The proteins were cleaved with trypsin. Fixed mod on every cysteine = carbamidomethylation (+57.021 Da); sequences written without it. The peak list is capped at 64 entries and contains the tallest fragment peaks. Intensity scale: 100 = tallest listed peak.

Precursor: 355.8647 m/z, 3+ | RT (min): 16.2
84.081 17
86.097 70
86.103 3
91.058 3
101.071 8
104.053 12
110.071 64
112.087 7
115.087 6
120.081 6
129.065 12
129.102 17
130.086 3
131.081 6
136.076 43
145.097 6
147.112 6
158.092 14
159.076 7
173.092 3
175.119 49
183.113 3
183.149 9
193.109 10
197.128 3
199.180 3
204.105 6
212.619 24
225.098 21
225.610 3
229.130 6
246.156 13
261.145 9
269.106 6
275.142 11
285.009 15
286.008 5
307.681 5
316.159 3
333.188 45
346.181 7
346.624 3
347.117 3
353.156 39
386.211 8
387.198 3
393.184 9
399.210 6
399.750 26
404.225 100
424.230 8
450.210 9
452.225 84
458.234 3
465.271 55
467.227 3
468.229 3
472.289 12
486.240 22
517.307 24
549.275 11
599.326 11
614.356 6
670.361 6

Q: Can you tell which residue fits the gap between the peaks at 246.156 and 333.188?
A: A gap of 87.032 fits serine (S), residue mass 87.032.

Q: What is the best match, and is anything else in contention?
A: SHQVPLASAR
P(correct): 0.99

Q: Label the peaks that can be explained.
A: 404.23 y4, 452.23 b4, 86.10 immonium L/I, 110.07 immonium H, 175.12 y1, 333.19 y3, 353.16 b3, 517.31 y5, 225.10 b2, 158.09 y1-NH3, 246.16 y2, 275.14 b5++, 549.28 b5, 101.07 immonium Q, 424.23 a4, 386.21 y4-H2O, 112.09 immonium R-NH3, 159.08 internal-AS, 614.36 y6, 131.08 internal-AS-CO, 229.13 y2-NH3, 307.68 y6++, 316.16 y3-NH3, 387.20 y4-NH3, 197.13 internal-VP
Looks chimeric with: AGYTAISSHR/3 at m/z 354.85, with 129.07 b2, 399.21 y3, 486.24 y4, 599.33 y5, 670.36 y6